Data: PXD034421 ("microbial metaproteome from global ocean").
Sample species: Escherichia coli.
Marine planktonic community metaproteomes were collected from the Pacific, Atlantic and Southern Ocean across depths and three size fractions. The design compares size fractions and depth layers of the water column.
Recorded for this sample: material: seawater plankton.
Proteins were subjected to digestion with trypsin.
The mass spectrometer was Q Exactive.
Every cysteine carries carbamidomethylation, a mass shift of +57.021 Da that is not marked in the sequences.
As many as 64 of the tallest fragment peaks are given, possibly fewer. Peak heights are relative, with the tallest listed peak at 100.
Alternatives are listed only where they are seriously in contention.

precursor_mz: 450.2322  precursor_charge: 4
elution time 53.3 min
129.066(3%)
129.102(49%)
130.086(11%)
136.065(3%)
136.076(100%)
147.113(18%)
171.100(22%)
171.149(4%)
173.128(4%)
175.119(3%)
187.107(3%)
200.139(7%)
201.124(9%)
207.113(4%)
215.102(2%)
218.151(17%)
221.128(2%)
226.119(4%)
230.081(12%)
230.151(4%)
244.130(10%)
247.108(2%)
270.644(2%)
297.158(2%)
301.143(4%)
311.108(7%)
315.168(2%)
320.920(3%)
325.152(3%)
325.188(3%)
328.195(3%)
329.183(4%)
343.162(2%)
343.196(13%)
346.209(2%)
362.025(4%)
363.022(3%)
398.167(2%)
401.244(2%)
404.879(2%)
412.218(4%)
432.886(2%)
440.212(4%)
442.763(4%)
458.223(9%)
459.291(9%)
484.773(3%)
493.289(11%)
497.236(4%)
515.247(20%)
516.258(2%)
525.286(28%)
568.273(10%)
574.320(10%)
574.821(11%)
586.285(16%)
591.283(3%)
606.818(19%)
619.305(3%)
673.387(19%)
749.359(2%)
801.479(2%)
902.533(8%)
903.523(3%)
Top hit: KDVDGAYM[+15.9949]TKVDLQAK
Probability correct: 0.99
Close rivals: none in contention
Share of listed intensity explained: 82%
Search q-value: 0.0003
Protein's organism: Homo sapiens
Measured neutral mass: 1796.900 Da
Stretches of unproven order: K1-D2
Fragment ions: 129.07 (internal-GA); 129.10 (y1-H2O); 130.09 (y1-NH3); 136.08 (imm Y); 147.11 (y1); 187.11 (internal-DV-CO); 200.14 (y2-H2O); 201.12 (y2-NH3); 215.10 (internal-DV); 218.15 (y2); 226.12 (b2-H2O); 230.15 (y4++); 244.13 (b2); 311.11 (internal-YM[+15.9949]); 325.19 (b3-H2O); 328.20 (y6-H2O++); 329.18 (y3-NH3); 343.16 (internal-VDGA); 343.20 (b3); 346.21 (y3); 401.24 (y7++); 404.88 (y10+++); 440.21 (b4-H2O); 442.76 (y8-H2O++); 458.22 (b4); 459.29 (y4); 493.29 (y9-CH4SO++); 497.24 (b5-H2O); 515.25 (b5); 525.29 (y9++); 568.27 (b6-H2O); 574.32 (y5); 574.82 (y10-CH4SO++); 586.29 (b6); 606.82 (y10++); 673.39 (y6); 749.36 (b7); 801.48 (y7); 902.53 (y8)